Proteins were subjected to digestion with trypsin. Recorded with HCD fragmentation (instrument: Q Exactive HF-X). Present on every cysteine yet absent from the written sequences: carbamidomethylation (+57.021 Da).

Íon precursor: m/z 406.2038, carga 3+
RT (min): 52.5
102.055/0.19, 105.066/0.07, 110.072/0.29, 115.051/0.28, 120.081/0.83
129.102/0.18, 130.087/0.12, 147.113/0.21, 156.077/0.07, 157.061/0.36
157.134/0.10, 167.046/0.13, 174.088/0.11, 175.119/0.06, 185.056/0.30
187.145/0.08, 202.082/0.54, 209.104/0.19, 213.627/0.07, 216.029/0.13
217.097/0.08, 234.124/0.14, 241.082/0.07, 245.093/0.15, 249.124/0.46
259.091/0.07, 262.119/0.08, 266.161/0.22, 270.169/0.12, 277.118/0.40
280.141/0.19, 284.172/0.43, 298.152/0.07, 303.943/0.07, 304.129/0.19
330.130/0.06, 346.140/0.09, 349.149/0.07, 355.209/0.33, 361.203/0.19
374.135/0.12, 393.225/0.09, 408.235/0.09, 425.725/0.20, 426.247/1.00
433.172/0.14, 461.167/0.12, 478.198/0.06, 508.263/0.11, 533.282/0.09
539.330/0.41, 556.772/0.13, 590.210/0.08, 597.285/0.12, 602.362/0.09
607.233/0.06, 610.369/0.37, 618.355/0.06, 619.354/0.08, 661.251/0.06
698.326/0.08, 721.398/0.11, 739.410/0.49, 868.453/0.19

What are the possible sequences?
SNFEEALAAHK
Reliability: confident, 99%

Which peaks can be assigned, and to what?
* 147.11 = y1
* 284.17 = y2
* 355.21 = y3
* 426.25 = y4
* 213.63 = y4(2+)
* 539.33 = y5
* 270.17 = y5(2+)
* 610.37 = y6
* 739.41 = y7
* 868.45 = y8
* 508.26 = y9(2+)
* 202.08 = b2
* 349.15 = b3
* 478.20 = b4
* 607.23 = b5
* 129.10 = y1-18
* 130.09 = y1-17
* 266.16 = y2-18
* 408.24 = y4-18
* 721.40 = y7-18
* 361.20 = y7-18(2+)
* 425.73 = y8-18(2+)
* 556.77 = y10-17(2+)
* 185.06 = b2-17
* 461.17 = b4-17
* 590.21 = b5-17
* 661.25 = b6-17
* 174.09 = a2
* 209.10 = int. AH
* 234.12 = int. NF-28
* 241.08 = int. EE-18
* 249.12 = int. FE-28
* 259.09 = int. EE
* 262.12 = int. NF
* 277.12 = int. FE
* 280.14 = int. AAH
* 330.13 = int. EEA
* 393.23 = int. LAAH
* 102.06 = E immonium
* 110.07 = H immonium
* 120.08 = F immonium

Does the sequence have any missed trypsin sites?
No.

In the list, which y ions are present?
y1, y2, y3, y4, y5, y6, y7, y8 and y9.

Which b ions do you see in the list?
b2, b3, b4 and b5.

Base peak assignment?
The signal at m/z 426.247 corresponds to y4, namely the last 4 residues (AAHK), charge 1+.